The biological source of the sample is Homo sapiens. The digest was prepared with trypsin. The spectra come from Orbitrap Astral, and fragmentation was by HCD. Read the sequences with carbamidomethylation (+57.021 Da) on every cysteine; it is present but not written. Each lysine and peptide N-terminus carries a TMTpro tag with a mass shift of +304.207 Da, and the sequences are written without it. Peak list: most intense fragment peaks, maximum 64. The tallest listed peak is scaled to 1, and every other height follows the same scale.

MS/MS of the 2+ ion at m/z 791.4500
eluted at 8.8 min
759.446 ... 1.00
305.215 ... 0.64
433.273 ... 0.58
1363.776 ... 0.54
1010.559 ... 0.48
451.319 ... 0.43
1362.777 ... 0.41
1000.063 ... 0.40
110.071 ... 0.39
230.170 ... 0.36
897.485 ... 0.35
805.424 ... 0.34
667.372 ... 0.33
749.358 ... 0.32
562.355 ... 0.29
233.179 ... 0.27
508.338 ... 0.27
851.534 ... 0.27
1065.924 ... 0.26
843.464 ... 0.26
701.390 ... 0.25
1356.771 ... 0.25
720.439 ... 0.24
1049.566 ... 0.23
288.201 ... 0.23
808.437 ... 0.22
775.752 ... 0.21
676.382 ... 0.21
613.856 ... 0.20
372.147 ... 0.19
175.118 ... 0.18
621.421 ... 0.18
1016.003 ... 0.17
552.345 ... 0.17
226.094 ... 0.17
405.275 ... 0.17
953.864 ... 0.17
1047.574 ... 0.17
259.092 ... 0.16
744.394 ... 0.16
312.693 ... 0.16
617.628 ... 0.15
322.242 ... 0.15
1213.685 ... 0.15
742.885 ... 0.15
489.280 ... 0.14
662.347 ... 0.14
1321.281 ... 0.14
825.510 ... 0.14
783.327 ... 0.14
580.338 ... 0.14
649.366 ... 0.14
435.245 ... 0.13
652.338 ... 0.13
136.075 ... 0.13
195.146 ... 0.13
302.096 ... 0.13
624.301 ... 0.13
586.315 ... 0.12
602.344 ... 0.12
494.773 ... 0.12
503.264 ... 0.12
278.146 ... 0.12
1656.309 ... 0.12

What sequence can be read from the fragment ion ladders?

The precursor ion at m/z 791.4500 carries charge 2+, so its neutral mass is 1580.885 Da.

y series, reading in from the C-terminus, initial value water plus a proton (19.018):
y1 451.319: +432.301 = K(+304.21)
y2 508.338: +57.019 = G
y3 621.421: +113.083 = L/I
Delta (MH+ - last y): 960.47 = a stretch of undetermined residues

Here is the b series, read from the N-terminus and starting from a proton (1.007):
b1 433.273: +432.266 = Q with the terminal +304.21
b2 580.338: +147.065 = F
b3 667.372: +87.034 = S

Joining the ladders at b 667.372 and y 621.421: 294.11 = a gap that may be F + M(+15.99), or M + Y (this step gives no order)

These singly charged ions give only part of the sequence: QFS<294.11>LGK. I and L are not distinguished.

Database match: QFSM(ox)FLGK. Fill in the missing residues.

Gap 294.11 -> M(ox)F (294.104)
Calculated mass 1580.888 Da; observed 1580.885 Da.

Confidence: secure, 99%
Matched peaks: 451.319 y1 +K, 508.338 y2 +G, 621.421 y3 +L, 433.273 b1 +Q, 580.338 b2 +F, 667.372 b3 +S, 649.366 b3-H2O, 1010.559 b6-CH4SO, 405.275 a1, 552.345 a2, 759.446 prec-CH4SO^2, 305.215 cleaved tag